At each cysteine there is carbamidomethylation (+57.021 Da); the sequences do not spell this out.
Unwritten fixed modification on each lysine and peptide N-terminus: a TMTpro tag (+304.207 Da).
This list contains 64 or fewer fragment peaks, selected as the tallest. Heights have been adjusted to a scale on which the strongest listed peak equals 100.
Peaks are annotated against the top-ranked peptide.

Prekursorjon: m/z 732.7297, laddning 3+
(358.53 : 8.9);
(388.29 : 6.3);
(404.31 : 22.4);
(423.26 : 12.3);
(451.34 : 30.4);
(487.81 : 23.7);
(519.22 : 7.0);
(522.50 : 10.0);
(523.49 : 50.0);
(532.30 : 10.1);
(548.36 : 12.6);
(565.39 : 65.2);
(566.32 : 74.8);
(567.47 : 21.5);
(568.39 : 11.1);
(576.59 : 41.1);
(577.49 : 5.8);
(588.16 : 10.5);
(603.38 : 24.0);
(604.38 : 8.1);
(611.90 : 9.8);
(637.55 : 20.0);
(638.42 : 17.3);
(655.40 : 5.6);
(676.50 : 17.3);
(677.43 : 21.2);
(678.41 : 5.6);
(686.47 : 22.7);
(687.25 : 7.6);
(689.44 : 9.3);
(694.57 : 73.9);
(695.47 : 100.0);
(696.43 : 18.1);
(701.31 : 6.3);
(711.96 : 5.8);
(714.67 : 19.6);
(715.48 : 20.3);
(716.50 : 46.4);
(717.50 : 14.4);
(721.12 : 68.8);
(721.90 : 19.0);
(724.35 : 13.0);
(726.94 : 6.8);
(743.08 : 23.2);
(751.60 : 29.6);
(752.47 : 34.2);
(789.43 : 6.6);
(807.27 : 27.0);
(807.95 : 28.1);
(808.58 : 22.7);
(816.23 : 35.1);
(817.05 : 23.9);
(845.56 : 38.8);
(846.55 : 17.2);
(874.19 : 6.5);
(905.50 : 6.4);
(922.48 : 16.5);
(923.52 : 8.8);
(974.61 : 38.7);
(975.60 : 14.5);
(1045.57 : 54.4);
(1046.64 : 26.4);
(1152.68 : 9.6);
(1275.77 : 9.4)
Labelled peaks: b10 2+ 695.47, y3 694.57, y2 565.39, b7 1045.57, b7 2+ 523.49, b4 716.50, y7 2+ 576.59, b5 845.56, b6 974.61, b12 2+ 816.23, y1 451.34, b7 M+1 1046.64, b3 603.38, b11-H2O 2+ 743.08, b10-H2O 2+ 686.47, b1 404.31, y3-NH3 677.43, y9 2+ 676.50, b5 M+1 846.55, y5 922.48, b6 M+1 975.60, b4 M+1 717.50, y2-NH3 548.36, b2 532.30, y8 2+ 611.90, y5 M+1 923.52, b3 M+1 604.38, y6 2+ 519.22, precursor-H2O 3+ 726.94, y5-NH3 905.50, y3-NH3 M+1 678.41
Best hit: VQALEEANN(+0.98)DLENK, 0.45; VQALEEANNDLEN(+0.98)K, 0.30; VQALEEAN(+0.98)NDLENK, 0.15
The fragments leave the site open.
Protein: Keratin, type I cytoskeletal 9 (KRT9, P35527)
Taxon: Homo sapiens
Observed mass: 2195.167 Da

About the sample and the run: The sample is from Homo sapiens. Conditions of this sample: strain: HEK293A; material: cells; extract: streptavidin pulldown of biotinylated proteins; multiplexed conditions: Galphaq(Q209L)-TurboID, Galphaq(wild type)-TurboID, TurboID-CaaX control. Digest: trypsin. The mass spectrometer used was Orbitrap Fusion, with CID as the fragmentation method. Fragment masses are of low resolution, good to about 0.5 m/z.